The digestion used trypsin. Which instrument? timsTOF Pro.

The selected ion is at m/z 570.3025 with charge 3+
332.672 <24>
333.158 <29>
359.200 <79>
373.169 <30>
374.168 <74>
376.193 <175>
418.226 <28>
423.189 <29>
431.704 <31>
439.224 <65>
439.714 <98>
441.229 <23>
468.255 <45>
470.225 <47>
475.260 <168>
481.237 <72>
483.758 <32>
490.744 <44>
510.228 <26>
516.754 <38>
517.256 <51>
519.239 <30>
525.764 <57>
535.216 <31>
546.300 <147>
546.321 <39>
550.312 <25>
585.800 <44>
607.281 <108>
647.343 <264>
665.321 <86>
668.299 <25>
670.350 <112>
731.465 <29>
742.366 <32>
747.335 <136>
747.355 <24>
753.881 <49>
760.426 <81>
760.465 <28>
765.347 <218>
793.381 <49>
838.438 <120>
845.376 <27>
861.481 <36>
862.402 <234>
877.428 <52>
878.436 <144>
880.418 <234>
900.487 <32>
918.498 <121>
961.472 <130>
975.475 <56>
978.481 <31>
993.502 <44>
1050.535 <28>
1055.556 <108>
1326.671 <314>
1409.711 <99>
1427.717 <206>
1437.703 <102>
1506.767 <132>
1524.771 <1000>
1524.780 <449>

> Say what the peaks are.
y16	1524.780
y14	1326.671
y7	647.343
y15	1427.717
y4	376.193
y5	475.260
y6	546.300
y16-H2O	1506.767
y10	918.498
int(PTGVDH)	607.281
y11	1055.556
y15-H2O	1409.711
y8	760.426
y16-H2O(2+)	753.881
int(PTGVD)	470.225
y12(2+)	585.800
y9	861.481
y10-H2O	900.487
int(TGVD)	373.169

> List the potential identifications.
AIPTGVDHGTITAVSGGR
Confidence: 99%
Could also be: none

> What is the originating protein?
Poly(A) polymerase/tRNA-nucleotidyltransferase (CCNA_00413, A0A0H3C6S6), residues 74 to 91.

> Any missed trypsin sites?
Count: 0.

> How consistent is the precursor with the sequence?
Calculated m/z 570.3041 implies an error of -2.8 ppm.